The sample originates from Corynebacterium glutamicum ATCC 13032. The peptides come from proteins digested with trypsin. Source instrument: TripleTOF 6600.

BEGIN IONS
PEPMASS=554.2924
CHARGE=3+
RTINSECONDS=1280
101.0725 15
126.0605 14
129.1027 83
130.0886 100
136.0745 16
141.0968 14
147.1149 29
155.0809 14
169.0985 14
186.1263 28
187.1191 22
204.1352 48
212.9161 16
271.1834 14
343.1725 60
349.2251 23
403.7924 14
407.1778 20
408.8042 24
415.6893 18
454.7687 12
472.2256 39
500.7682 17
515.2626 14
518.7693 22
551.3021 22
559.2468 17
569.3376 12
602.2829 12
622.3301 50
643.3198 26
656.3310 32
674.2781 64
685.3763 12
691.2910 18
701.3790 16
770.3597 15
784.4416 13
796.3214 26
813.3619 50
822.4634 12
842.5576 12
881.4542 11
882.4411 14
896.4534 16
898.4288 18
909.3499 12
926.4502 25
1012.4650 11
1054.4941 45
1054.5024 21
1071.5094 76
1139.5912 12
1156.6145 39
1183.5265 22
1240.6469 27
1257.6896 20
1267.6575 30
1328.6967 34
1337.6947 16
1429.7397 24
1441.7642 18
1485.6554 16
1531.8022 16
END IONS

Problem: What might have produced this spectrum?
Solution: RADESDRIQITATGK
Match confidence: 0.99

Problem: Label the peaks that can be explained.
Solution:
y1-H2O 129.1027
y1-NH3 130.0886
y1 147.1149
y2 204.1352
b3 343.1725
b7-NH3^2+ 407.1778
b7^2+ 415.6893
b8^2+ 472.2256
b5 559.2468
b11^2+ 643.3198
b6 674.2781
y7-NH3 701.3790
b7-NH3 813.3619
b8-NH3 926.4502
b9-NH3 1054.4941
b9 1071.5094
b11-H2O 1267.6575

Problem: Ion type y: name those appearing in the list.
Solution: y1 and y2.

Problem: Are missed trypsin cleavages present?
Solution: Number missed: 2, directly after R1 and R7.